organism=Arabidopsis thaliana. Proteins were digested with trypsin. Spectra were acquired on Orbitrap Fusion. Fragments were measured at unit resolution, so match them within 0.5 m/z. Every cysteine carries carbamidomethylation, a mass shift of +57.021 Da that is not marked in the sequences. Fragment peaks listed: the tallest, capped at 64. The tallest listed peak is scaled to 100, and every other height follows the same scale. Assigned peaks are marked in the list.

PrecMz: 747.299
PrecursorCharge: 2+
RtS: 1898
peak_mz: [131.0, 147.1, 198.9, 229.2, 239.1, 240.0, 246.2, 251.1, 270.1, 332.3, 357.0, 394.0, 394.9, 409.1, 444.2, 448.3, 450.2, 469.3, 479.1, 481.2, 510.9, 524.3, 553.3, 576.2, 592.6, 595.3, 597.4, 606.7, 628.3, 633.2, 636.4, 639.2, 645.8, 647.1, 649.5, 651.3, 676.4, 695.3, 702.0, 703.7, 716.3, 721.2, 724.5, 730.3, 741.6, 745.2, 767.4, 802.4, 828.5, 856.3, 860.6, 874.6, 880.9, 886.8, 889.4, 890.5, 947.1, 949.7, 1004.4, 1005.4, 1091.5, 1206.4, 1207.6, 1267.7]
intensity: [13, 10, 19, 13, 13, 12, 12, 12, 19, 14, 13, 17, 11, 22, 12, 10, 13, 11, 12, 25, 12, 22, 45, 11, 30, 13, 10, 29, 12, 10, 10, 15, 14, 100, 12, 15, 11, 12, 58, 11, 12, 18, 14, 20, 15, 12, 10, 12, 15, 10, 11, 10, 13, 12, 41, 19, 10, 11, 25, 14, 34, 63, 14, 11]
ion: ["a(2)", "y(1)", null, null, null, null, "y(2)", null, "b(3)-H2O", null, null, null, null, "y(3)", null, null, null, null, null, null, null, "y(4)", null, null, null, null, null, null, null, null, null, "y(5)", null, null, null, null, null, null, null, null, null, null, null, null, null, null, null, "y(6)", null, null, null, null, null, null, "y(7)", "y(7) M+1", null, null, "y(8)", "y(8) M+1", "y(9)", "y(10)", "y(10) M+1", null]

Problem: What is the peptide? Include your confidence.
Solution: ASEDSDSYDDYVK (prob. 99%)

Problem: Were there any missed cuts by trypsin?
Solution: No missed cleavages.